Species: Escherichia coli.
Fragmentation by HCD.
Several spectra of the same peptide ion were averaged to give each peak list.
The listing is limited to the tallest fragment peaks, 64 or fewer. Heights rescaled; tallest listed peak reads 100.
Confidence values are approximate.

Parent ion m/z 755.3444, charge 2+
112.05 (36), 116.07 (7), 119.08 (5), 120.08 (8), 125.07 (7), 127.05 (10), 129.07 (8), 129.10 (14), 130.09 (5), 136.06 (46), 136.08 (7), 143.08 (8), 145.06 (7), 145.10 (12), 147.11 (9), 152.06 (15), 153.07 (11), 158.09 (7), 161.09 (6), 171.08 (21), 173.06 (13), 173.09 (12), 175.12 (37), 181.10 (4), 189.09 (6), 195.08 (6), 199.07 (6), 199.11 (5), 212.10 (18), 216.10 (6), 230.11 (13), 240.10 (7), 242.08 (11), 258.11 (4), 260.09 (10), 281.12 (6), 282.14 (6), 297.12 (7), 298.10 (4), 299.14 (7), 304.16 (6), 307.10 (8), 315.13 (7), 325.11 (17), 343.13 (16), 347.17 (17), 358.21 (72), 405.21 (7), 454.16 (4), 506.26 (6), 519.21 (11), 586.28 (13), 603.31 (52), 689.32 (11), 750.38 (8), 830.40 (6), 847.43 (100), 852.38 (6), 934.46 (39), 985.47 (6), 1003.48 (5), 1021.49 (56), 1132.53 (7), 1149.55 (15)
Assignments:
* 847.43 = y7
* 1021.49 = y9
* 603.31 = y5
* 934.46 = y8
* 175.12 = y1
* 171.08 = internal-ST-18
* 212.10 = internal-TQ-18
* 343.13 = b4-18
* 1149.55 = y10
* 173.06 = b2
* 586.28 = y5-17
* 230.11 = internal-TQ
* 242.08 = b3-18
* 260.09 = b3
* 120.08 = imm(F)
* 750.38 = y6
* 405.21 = y3
* 145.06 = a2
* 1132.53 = y10-17
* 158.09 = y1-17
* 189.09 = internal-ST
* 161.09 = internal-ST-28
* 216.10 = internal-QS
* 304.16 = y2
* 830.40 = y7-17
* 506.26 = y4
* 1003.48 = y9-18
* 199.11 = internal-PT
* 181.10 = internal-PT-18
Proposed sequence: GDSTQSSPFPTTER (firm, 99%)
Share of listed intensity explained: 55%; Order not fixed by the main ion series: G1-D2